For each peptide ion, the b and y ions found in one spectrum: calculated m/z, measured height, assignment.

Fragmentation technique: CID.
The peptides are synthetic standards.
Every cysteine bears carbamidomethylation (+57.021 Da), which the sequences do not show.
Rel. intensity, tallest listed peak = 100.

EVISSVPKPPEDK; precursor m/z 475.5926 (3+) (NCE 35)
```text
147.113=1% [y1]
229.118=1% [b2]
262.140=1% [y2]
293.148=1% [y5 2+]
342.202=1% [b3]
357.195=1% [y6 2+]
391.182=1% [y3]
405.721=14% [y7 2+]
429.234=1% [b4]
455.256=10% [y8 2+]
488.235=1% [y4]
498.772=12% [y9 2+]
516.266=1% [b5]
542.288=100% [y10 2+]
582.319=1% [b11 2+]
585.288=2% [y5]
598.830=21% [y11 2+]
615.335=1% [b6]
648.364=1% [y12 2+]
713.383=1% [y6]
810.436=1% [y7]
```

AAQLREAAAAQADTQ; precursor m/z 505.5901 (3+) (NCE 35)
```text
143.081=1% [b2]
147.076=5% [y1]
248.124=5% [y2]
271.140=2% [b3]
335.188=2% [b6 2+]
363.151=4% [y3]
370.706=8% [b7 2+]
384.224=4% [b4]
406.225=18% [b8 2+]
434.188=7% [y4]
441.743=47% [b9 2+]
477.262=47% [b10 2+]
540.325=2% [b5]
541.291=18% [b11 2+]
562.247=9% [y5]
566.273=2% [y11 2+]
576.810=12% [b12 2+]
622.815=2% [y12 2+]
633.284=7% [y6]
634.323=14% [b13 2+]
669.368=3% [b6]
684.847=100% [b14 2+]
704.321=4% [y7]
722.363=1% [y14 2+]
740.405=6% [b7]
775.358=2% [y8]
811.442=7% [b8]
846.395=3% [y9]
882.479=5% [b9]
953.516=3% [b10]
1081.575=1% [b11]
1152.612=1% [b12]
```

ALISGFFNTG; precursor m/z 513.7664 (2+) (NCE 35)
```text
177.087=2% [y2]
185.128=9% [b2]
291.130=6% [y3]
298.213=16% [b3]
385.245=11% [b4]
438.198=100% [y4]
442.266=14% [b5]
585.267=7% [y5]
589.334=87% [b6]
642.288=6% [y6]
729.320=34% [y7]
736.403=17% [b7]
842.404=7% [y8]
850.446=7% [b8]
951.493=2% [b9]
955.488=1% [y9]
```